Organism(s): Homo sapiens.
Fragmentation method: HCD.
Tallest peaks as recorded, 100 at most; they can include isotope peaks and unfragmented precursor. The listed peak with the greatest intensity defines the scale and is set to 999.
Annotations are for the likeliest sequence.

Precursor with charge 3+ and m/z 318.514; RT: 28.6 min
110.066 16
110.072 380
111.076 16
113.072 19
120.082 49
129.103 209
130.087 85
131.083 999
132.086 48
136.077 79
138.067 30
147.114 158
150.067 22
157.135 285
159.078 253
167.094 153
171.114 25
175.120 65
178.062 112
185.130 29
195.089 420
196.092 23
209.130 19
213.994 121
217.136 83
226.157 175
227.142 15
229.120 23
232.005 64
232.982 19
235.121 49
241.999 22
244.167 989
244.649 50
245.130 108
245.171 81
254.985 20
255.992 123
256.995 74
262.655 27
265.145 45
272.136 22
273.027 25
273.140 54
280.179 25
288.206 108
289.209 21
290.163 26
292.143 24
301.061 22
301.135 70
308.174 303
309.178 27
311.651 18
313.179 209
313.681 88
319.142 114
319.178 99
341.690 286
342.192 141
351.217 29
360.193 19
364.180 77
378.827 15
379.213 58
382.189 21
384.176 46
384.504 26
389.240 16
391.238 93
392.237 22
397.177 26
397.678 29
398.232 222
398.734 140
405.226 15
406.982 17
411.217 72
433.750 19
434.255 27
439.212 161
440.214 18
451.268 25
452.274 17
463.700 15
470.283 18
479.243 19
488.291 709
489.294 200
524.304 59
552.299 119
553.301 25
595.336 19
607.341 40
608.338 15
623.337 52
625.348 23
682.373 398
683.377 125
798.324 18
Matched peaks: 110.072 is imm H, 111.076 is imm H 13C, 120.082 is imm F, 129.103 is y1-18, 130.087 is y1-17, 131.083 is a2, 132.086 is a2 13C, 147.114 is y1, 157.135 is internal AI-28, 159.078 is b2, 167.094 is internal GH-28, 171.114 is internal IG, 185.130 is internal AI, 195.089 is internal GH, 196.092 is internal GH 13C, 217.136 is internal PF-28, 226.157 is y2-18, 227.142 is y2-17, 235.121 is internal HP, 244.167 is y2, 244.649 is y4^2, 245.130 is internal PF, 245.171 is y2 13C, 292.143 is internal GHP, 308.174 is internal IGH, 309.178 is internal IGH 13C, 313.179 is y5^2, 313.681 is y5^2 13C, 341.690 is y6^2, 342.192 is y6^2 13C, 379.213 is internal AIGH, 382.189 is internal HPF, 391.238 is y3, 392.237 is y3 13C, 398.232 is y7^2, 398.734 is y7^2 13C, 405.226 is internal IGHP, 433.750 is y8^2, 439.212 is internal GHPF, 440.214 is internal GHPF 13C, 470.283 is y4-18, 479.243 is internal HPFP, 488.291 is y4, 489.294 is y4 13C, 625.348 is y5, 682.373 is y6, 683.377 is y6 13C
Possible identities:
* SAIGHPFPK (99%)
Mods: none
Theoretical neutral mass: 952.5131 Da
Explained intensity: 78%
Protein: Glomulin (GLMN, Q92990)
Neutral mass: 952.520 Da